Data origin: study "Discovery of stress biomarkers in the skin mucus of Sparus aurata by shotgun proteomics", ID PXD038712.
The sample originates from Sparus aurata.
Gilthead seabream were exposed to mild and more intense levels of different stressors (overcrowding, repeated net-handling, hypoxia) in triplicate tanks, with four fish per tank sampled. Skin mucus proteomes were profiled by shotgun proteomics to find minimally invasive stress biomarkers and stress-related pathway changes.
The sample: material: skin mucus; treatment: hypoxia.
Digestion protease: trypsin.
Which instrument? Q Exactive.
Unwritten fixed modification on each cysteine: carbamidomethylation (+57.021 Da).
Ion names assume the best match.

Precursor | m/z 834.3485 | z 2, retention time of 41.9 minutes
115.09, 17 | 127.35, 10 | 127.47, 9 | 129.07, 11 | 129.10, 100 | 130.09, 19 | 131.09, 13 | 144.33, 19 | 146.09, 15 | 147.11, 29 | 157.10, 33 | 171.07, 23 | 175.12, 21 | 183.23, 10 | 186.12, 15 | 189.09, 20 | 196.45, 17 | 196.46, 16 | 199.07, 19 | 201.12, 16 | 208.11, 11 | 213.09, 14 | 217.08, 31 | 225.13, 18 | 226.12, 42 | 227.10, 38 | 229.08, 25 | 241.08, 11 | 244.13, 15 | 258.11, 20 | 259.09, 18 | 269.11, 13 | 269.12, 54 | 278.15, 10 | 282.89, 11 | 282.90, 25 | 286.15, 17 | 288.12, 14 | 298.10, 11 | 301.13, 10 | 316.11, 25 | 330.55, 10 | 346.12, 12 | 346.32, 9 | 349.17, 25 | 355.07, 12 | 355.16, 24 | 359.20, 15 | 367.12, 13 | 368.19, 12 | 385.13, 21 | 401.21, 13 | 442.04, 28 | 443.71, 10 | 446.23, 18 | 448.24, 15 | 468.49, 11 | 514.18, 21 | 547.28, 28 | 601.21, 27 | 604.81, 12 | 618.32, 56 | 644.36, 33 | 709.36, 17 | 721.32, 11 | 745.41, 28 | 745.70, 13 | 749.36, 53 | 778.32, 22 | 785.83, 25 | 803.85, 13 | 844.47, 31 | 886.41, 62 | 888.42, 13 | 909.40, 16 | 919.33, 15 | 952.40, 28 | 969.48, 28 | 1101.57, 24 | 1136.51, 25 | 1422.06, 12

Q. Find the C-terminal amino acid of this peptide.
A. Arginine, symbol R.

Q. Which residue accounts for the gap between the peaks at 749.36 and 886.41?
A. Gap of 137.05 observed, consistent with residue mass 137.06 for histidine (H).

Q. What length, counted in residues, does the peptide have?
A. Peptide length = 15 residues.

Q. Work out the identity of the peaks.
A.
- 175.12: y1
- 229.08: b2
- 288.12: a3
- 298.10: b3-H2O
- 316.11: b3
- 359.20: y3
- 385.13: b4-H2O
- 443.71: y8++
- 446.23: y4
- 514.18: b5-H2O
- 547.28: y5
- 601.21: b6-H2O
- 618.32: y6
- 749.36: y7
- 886.41: y8
- 919.33: b8
- 1136.51: y10

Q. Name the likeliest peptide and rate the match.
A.
1. [Acetyl]-ADSSESYHMATSPSR (0.99)

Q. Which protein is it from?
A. DNA replication licensing factor MCM2 (MCM2, A0A671WCC9), residues 2 to 16.

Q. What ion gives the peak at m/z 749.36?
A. m/z 749.36 corresponds to y7, i.e. the last 7 residues (MATSPSR), charge 1+.

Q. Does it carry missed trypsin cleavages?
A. Missed cleavages: none.